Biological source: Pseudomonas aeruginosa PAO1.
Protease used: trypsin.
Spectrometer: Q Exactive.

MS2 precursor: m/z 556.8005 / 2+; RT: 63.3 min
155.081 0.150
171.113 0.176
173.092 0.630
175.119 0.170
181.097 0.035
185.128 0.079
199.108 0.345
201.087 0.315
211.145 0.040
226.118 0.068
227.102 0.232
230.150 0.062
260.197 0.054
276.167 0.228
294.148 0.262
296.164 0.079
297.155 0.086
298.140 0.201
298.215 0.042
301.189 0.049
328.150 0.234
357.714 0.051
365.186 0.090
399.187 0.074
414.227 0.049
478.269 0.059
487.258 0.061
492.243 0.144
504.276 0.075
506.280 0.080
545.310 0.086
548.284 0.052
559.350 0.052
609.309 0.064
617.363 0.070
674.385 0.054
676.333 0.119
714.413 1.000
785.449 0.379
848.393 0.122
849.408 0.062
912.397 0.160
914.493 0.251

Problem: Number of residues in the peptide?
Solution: Residues: 10.

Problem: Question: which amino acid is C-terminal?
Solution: R (arginine).

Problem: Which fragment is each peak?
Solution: 175.119 -> y1 +R | 276.167 -> y2 +T | 504.276 -> y4 +VE | 617.363 -> y5 +L | 714.413 -> y6 +P | 357.714 -> y6++ | 785.449 -> y7 +A | 914.493 -> y8 +E | 506.280 -> y9++ +P | 199.108 -> b2 +TP | 328.150 -> b3 +E | 399.187 -> b4 +A | 487.258 -> y4-NH3 | 181.097 -> b2-H2O | 171.113 -> a2 | 548.284 -> parent-NH3++ | 211.145 -> int. PL | 227.102 -> int. PE | 298.140 -> int. PEA

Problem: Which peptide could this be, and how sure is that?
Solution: TPEAPLVETR (99%)
Looks chimeric with: AEGDMMLAM[Oxidation]K (2+, m/z 556.74): 201.087 -> b2 | 294.148 -> y2 | 365.186 -> y3 | 478.269 -> y4 | 609.309 -> y5 | 912.397 -> y8